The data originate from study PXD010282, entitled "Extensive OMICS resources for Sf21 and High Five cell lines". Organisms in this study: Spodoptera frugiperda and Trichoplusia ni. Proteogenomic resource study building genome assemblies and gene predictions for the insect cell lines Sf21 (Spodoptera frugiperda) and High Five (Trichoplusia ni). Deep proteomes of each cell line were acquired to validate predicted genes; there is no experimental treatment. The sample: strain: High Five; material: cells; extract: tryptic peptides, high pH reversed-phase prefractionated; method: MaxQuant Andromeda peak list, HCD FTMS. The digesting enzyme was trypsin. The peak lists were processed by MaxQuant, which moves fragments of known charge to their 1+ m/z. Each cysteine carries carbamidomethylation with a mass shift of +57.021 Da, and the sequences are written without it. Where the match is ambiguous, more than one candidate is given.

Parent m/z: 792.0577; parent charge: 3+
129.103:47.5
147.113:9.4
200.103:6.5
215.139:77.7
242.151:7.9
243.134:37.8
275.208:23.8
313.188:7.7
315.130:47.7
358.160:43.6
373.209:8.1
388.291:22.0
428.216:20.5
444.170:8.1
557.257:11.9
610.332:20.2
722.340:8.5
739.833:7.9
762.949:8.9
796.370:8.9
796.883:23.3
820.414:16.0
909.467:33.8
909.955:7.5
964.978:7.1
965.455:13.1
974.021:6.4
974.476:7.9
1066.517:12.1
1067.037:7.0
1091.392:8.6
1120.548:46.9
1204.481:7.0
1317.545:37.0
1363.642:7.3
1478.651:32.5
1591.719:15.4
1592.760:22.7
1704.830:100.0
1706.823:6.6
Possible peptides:
- LEDAQIILDQDHYGMEDIKK, probability 99%
Elemental formula: C103H164N26O36S
Intensity explained: 76%
Bonds covered: 12 of 19
Protein: Lon protease homolog, mitochondrial (LOC113493795, A0A7E5VH18)
Organism: Trichoplusia ni
Residues whose order the peaks leave open: L1-E2, A4-Q5, Q10-D11, H12-Y13, G14-D17
Fragment matches:
129.103:47.5 = y1-H2O
147.113:9.4 = y1
200.103:6.5 = internal AQ
215.139:77.7 = a2
242.151:7.9 = internal QI
243.134:37.8 = b2
275.208:23.8 = y2
313.188:7.7 = internal AQI
315.130:47.7 = internal DAQ
358.160:43.6 = b3
373.209:8.1 = unknown
388.291:22.0 = y3
428.216:20.5 = internal DAQI
444.170:8.1 = internal EDAQ
557.257:11.9 = b5
610.332:20.2 = unknown
722.340:8.5 = unknown
739.833:7.9 = y12^2+
762.949:8.9 = unknown
796.370:8.9 = y13^2+
796.883:23.3 = unknown
820.414:16.0 = y7
909.467:33.8 = y15^2+
909.955:7.5 = unknown
964.978:7.1 = y16-NH3^2+
965.455:13.1 = unknown
974.021:6.4 = unknown
974.476:7.9 = unknown
1066.517:12.1 = y18^2+
1067.037:7.0 = unknown
1091.392:8.6 = unknown
1120.548:46.9 = y9
1204.481:7.0 = unknown
1317.545:37.0 = unknown
1363.642:7.3 = y11
1478.651:32.5 = y12
1591.719:15.4 = unknown
1592.760:22.7 = unknown
1704.830:100.0 = y14
1706.823:6.6 = unknown